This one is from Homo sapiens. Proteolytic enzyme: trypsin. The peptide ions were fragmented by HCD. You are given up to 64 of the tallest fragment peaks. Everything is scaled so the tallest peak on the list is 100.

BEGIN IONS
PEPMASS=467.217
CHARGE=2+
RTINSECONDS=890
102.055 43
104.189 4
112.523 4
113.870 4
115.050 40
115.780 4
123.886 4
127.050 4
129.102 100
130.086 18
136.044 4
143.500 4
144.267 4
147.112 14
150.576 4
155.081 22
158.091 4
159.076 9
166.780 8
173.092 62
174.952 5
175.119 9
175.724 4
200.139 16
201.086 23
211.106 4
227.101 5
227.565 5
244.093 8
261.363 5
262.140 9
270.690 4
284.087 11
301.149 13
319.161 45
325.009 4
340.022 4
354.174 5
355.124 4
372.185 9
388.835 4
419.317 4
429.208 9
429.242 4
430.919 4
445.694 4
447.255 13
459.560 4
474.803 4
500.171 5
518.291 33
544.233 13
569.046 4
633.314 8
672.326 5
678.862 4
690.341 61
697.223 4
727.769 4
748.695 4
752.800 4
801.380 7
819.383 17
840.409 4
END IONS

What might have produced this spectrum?
(carb)-AEGDAKGDK - 99%

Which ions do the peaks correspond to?
147.112 y1, 262.140 y2, 319.161 y3, 447.255 y4, 518.291 y5, 633.314 y6, 690.341 y7, 819.383 y8, 115.050 b1, 244.093 b2, 129.102 y1-18, 130.086 y1-17, 301.149 y3-18, 429.242 y4-18, 672.326 y7-18, 372.185 internal GDAK, 102.055 Imm-E

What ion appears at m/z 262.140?
The signal at m/z 262.140 corresponds to y2, namely the last 2 residues (DK), charge 1+.

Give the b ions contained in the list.
b1 and b2.

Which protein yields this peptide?
Non-histone chromosomal protein HMG-17 (HMGN2, P05204), residues 6 to 14.